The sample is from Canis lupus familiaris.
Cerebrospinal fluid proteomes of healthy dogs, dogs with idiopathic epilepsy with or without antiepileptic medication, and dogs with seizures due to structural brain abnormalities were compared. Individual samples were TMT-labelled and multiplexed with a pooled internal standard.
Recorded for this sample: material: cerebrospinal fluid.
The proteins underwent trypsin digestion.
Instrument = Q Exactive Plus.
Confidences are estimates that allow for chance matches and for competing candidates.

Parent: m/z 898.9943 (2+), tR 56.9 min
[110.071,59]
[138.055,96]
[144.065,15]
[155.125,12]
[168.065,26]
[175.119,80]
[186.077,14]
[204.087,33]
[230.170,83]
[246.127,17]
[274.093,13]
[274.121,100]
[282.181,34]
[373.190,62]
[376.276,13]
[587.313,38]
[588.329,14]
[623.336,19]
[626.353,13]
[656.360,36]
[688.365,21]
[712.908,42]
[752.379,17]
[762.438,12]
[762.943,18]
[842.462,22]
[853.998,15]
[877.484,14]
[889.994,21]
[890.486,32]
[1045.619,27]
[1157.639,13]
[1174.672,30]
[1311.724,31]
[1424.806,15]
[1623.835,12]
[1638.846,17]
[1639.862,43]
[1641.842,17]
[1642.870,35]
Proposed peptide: LC(cam)VLHEK(tmt)TPVSER 99%
PTMs: carbamidomethylation on C2 and a TMT 6/10/11-plex tag on K7
Molecular formula: C75[13C]4H134N21[15N]O23S
Calculated monoisotopic mass: 1795.9817 Da
Mass error: -4.3 ppm
Bonds covered: 9 of 12
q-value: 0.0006
Protein: Albumin (ALB, P49822)
Location: 484-496
Measured neutral mass: 1795.974 Da
Annotated peaks: 110.071 -> imm. H, 175.119 -> y1+, 230.170 -> intact tag, 246.127 -> a2+, 274.121 -> b2+, 373.190 -> b3+, 587.313 -> y5+, 623.336 -> b5+, 656.360 -> y9++, 688.365 -> y6+, 712.908 -> y10++, 752.379 -> b6+, 762.438 -> y11++, 762.943 -> y11++ isotope, 842.462 -> y12++, 889.994 -> precursor-H2O++, 890.486 -> precursor-NH3++, 1045.619 -> y7+, 1157.639 -> y8-NH3+, 1174.672 -> y8+, 1311.724 -> y9+, 1424.806 -> y10+